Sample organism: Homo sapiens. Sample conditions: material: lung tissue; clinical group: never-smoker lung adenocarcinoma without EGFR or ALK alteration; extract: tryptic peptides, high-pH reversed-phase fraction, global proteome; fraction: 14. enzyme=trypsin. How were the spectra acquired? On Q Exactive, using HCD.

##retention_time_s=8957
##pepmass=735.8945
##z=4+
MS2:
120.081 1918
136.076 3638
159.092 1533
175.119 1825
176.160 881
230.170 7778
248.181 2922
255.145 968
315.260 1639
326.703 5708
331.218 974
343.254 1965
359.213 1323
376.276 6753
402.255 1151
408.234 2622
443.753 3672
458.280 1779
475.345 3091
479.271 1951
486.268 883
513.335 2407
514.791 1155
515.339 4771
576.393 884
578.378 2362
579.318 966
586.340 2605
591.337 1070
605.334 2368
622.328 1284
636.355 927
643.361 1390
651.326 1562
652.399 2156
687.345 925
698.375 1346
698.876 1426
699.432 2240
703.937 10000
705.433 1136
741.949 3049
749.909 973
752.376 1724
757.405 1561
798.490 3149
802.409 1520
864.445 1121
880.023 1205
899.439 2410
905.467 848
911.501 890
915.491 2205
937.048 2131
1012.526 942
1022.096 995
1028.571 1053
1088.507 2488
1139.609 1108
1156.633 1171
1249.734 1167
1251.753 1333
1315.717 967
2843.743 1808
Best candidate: [TMT6plex]-TALHYAAAQGC[Carbamidomethyl]LQAVQILC[Carbamidomethyl]EHK[TMT6plex] [99%]
Elemental formula: C123[13C]8H212N34[15N]2O36S2; Intensity explained: 39%; Species: Homo sapiens
Assigned peaks:
imm(Y) 136.076
cleaved tag 230.170
b4^2 326.703
b1 331.218
y1 376.276
b2 402.255
b5^2 408.234
b6^2 443.753
b7^2 479.271
y2 513.335
b8^2 514.791
b3 515.339
b4 652.399
b11^2 687.345
y4 802.409
y5 915.491
b8 1028.571
b9-NH3 1139.609
b9 1156.633